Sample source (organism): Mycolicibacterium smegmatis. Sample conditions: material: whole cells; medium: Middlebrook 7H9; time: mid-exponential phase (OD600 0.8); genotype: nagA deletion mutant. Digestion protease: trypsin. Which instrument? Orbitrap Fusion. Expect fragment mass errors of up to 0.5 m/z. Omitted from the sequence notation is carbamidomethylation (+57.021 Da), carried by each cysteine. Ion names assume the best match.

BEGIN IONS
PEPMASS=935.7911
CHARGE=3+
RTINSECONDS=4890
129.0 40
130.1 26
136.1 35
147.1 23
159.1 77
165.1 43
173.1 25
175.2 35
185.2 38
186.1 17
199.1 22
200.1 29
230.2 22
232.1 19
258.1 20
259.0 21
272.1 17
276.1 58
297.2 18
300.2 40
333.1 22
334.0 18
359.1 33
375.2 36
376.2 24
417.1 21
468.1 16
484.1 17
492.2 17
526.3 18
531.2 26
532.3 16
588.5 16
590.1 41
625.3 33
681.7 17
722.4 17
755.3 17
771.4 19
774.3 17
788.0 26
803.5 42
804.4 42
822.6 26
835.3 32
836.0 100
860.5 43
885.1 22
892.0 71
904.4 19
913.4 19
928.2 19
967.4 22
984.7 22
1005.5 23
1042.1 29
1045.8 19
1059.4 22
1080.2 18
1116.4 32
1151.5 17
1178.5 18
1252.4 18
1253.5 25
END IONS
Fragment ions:
ion	m/z
y_1+ +K	147.1
y_3+ +VE	375.2
y_7+	804.4
y_12+	1253.5
y_16++	835.3
y_17++ +L	892.0
b_3+ +M(ox)QG	333.1
b_5+ +YE	625.3
y_1-H2O+	129.0
b_8-H2O+	1005.5
a_4+	468.1
y_2-H2O+ or b_2-H2O+	258.1
b_2-NH3+ or y_2-NH3+	259.0
y_2+ or b_2+	276.1
b_20++ or y_11+	1116.4
imm Y	136.1
imm W	159.1
Possible peptides:
1. M(ox)QGYEVLWLPGM(ox)DHAGIATQTVVEK (high, 99%)
PTMs: oxidation on M1 and oxidation on M12
Chemical formula: C124H193N31O39S2
Monoisotopic mass: 2804.3513 Da
Precursor mass error: +0.0 ppm
Share of listed intensity explained: 34%
Cleavages seen: 8 of 24
Protein's organism: Mycolicibacterium smegmatis
Measured neutral mass: 2804.351 Da
Order taken from the database: M1-G3, Y4-E5, V6-W8, P10-D13, H14-A18, T19-V22, V23-E24